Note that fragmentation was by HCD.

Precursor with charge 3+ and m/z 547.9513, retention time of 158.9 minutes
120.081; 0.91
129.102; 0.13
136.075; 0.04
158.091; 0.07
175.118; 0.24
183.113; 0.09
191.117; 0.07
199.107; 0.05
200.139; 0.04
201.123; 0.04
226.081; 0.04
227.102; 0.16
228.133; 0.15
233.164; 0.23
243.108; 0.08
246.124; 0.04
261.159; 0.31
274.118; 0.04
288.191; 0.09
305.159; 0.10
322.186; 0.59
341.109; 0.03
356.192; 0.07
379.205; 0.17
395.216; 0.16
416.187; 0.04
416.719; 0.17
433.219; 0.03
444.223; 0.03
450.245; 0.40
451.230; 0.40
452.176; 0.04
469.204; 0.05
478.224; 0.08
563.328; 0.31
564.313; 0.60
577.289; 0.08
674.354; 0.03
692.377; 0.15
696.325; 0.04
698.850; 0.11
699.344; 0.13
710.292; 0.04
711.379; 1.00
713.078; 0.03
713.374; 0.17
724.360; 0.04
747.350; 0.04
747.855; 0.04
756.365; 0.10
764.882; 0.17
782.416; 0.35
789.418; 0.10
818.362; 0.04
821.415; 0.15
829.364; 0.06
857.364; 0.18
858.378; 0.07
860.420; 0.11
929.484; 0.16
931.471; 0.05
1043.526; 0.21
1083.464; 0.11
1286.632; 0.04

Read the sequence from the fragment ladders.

Precursor: m/z 547.9513; charge: 3+; neutral mass: 1640.832 Da.

y series | from C-terminus | start H2O + H+ (19.018):
y1 175.118: +156.100 = R
y2 322.186: +147.068 = F
y3 451.230: +129.044 = E
y4 564.313: +113.083 = L/I
y5 711.379: +147.066 = F
y6 782.416: +71.037 = A
y7 929.484: +147.068 = F
y8 1043.526: +114.042 = N
Going from the last y ion to the whole peptide (MH+): 598.31 = a gap, not read here

The b series goes from the N-terminus, and its starting value is a proton (1.007):
b2 228.133: +227.126 = possibly A + R, or L/I + N, or Q + V (order not shown)
b3 356.192: +128.059 = Q
b 860.420: +504.228 = a gap, not read here

b 356.192 plus y 1043.526 differs from the neutral mass plus two protons by 243.13 = possibly D + K, or R + S (order not shown)

So far the sequence reads [227.126]Q[243.13]NFAFLEFR, with masses in place of the unread parts. Any L could be I.

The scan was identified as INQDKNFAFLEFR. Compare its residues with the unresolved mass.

IN weighs 227.127, for the gap of 227.126.
DK weighs 243.122, for the gap of 243.13.
The whole peptide comes to 1640.831 Da, against 1640.832 measured.

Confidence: 0.99
Peak identities: 120.081 -> Imm-F, 158.091 -> y1-NH3, 175.118 -> y1, 200.139 -> a2, 228.133 -> b2, 233.164 -> int(FL-CO), 243.108 -> int(NQ), 261.159 -> int(FL), 305.159 -> y2-NH3, 322.186 -> y2, 356.192 -> b3, 433.219 -> y3-H2O, 451.230 -> y3, 564.313 -> y4, 696.325 -> b6-NH3, 698.850 -> y11-H2O++, 699.344 -> y11-NH3++, 711.379 -> y5, 756.365 -> y12-NH3++, 764.882 -> y12++, 782.416 -> y6, 821.415 -> precursor++, 860.420 -> b7, 929.484 -> y7, 1043.526 -> y8